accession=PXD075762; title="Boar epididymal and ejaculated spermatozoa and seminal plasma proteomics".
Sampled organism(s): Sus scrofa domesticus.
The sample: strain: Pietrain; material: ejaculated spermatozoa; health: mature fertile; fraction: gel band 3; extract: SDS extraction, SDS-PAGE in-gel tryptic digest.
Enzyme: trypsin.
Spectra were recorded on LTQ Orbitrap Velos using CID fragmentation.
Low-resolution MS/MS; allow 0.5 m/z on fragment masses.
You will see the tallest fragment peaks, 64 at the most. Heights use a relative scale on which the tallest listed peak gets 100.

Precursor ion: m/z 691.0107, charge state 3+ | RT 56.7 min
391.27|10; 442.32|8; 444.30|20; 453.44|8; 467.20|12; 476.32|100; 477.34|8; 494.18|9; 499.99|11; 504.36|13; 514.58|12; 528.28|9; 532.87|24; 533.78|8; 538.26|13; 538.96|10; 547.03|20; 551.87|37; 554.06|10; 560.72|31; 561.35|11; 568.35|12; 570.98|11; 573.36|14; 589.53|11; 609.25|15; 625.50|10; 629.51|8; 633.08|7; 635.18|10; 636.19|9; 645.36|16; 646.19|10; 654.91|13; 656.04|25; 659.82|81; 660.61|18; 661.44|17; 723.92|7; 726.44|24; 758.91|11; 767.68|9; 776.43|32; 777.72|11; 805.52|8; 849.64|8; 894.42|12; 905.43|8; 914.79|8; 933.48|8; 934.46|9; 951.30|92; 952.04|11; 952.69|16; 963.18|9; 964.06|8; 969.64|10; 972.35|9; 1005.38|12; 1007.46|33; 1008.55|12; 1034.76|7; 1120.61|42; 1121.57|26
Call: N(deam)GSYRDTVLLPQTSFPM(ox)K
Posterior probability: 80%
Alternatives: N(deam)GSYRDTVLLPQTSFP(ox)MK (confidence 10%)
Assignments, taking the likeliest candidate: 391.27 (y3), 538.26 (y4), 625.50 (y5), 726.44 (y6), 951.30 (y8), 476.32 (y8^2), 532.87 (y9^2), 589.53 (y10^2), 894.42 (b8), 1007.46 (b9), 504.36 (b9^2), 1120.61 (b10), 560.72 (b10^2), 609.25 (b11^2), 723.92 (b13^2), 767.68 (b14^2), 963.18 (b17^2), 933.48 (y8-H2O), 934.46 (y8-NH3), 551.87 (b10-H2O^2), 1008.55 (b9 13C), 1121.57 (b10 13C)